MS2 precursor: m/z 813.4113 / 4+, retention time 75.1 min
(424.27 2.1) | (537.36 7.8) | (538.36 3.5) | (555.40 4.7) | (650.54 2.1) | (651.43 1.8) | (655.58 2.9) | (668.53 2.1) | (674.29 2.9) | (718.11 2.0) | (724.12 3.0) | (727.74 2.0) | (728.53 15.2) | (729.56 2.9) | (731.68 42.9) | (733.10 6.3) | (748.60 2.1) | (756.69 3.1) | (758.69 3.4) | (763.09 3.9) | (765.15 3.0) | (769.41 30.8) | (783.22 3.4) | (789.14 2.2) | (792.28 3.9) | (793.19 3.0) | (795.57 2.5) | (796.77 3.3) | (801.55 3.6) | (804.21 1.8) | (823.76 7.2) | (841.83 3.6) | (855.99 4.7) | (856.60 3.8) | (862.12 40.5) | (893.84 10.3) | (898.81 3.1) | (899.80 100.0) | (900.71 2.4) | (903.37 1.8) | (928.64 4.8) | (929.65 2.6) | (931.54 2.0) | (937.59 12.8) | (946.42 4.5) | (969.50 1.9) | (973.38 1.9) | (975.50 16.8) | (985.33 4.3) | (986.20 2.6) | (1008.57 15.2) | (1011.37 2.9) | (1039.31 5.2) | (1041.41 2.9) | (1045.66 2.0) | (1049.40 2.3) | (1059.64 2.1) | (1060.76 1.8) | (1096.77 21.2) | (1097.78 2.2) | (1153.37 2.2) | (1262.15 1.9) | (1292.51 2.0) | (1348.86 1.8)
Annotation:
ion	m/z
y7	728.53
y19^2+	1039.31
y20^2+	1096.77
y20^3+	731.68
y21^2+	1153.37
y21^3+	769.41
y23^3+	862.12
y24^3+	899.80
y25^3+	937.59
y26^3+	975.50
y27^3+	1008.57
b5	555.40
b6	668.53
b9	1059.64
b4-H2O	424.27
b5-H2O	537.36
b6-H2O	650.54
b8-H2O	928.64
y7 M+1	729.56
b8-H2O M+1	929.65
b9 M+1	1060.76
Top candidate: EVVNIIDYLN[+0.9840]GSEDIEHPENKIPGTNALR (0.55); EVVNIIDYLNGSEDIEHPEN[+0.9840]KIPGTNALR (0.40)
Protein match: Phosphoglucomutase (SAMN02745229_01555, A0A1M5YL40)
Residues: 497-525

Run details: Conditions of this sample: medium: YCFA medium. Proteins were digested with trypsin. Which fragmentation method? CID. Expect fragment mass errors of up to 0.5 m/z.